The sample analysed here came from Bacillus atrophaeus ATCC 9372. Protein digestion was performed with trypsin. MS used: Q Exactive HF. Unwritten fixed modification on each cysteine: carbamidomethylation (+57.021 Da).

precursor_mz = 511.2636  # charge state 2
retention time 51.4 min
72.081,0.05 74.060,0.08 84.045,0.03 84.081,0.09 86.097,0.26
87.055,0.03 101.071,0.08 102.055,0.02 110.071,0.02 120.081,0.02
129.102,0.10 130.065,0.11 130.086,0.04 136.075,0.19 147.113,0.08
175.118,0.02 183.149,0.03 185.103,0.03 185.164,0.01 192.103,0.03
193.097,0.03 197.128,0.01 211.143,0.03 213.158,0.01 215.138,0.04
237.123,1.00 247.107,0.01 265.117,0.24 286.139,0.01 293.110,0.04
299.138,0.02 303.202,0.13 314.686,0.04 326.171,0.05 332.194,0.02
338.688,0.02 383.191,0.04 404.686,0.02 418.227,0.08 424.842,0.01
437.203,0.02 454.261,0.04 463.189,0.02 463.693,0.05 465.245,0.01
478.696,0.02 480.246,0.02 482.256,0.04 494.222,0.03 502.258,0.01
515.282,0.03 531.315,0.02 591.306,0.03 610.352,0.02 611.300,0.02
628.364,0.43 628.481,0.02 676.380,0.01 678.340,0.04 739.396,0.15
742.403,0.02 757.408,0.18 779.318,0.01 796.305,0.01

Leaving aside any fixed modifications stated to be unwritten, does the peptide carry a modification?
No, there is none to report.

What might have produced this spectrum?
TYEPIDGVK (99%)

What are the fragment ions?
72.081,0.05[V immonium] 74.060,0.08[a1] 84.045,0.03[E-H2O immonium] 84.081,0.09[K-NH3 immonium] 86.097,0.26[L/I immonium]
87.055,0.03[?] 101.071,0.08[?] 102.055,0.02[E immonium] 110.071,0.02[?] 120.081,0.02[?]
129.102,0.10[y1-H2O] 130.065,0.11[?] 130.086,0.04[y1-NH3] 136.075,0.19[Y immonium] 147.113,0.08[y1]
175.118,0.02[?] 183.149,0.03[int PI-CO] 185.103,0.03[?] 185.164,0.01[?] 192.103,0.03[?]
193.097,0.03[?] 197.128,0.01[?] 211.143,0.03[int PI] 213.158,0.01[?] 215.138,0.04[?]
237.123,1.00[a2] 247.107,0.01[b2-H2O] 265.117,0.24[b2] 286.139,0.01[int IDG] 293.110,0.04[int YE]
299.138,0.02[?] 303.202,0.13[y3] 314.686,0.04[y6(2+)] 326.171,0.05[int PID] 332.194,0.02[?]
338.688,0.02[?] 383.191,0.04[int PIDG] 404.686,0.02[?] 418.227,0.08[y4] 424.842,0.01[?]
437.203,0.02[?] 454.261,0.04[?] 463.189,0.02[?] 463.693,0.05[?] 465.245,0.01[?]
478.696,0.02[?] 480.246,0.02[?] 482.256,0.04[int PIDGV] 494.222,0.03[?] 502.258,0.01[parent-H2O(2+)]
515.282,0.03[?] 531.315,0.02[y5] 591.306,0.03[?] 610.352,0.02[y6-H2O] 611.300,0.02[?]
628.364,0.43[y6] 628.481,0.02[?] 676.380,0.01[?] 678.340,0.04[?] 739.396,0.15[y7-H2O]
742.403,0.02[?] 757.408,0.18[y7] 779.318,0.01[?] 796.305,0.01[?]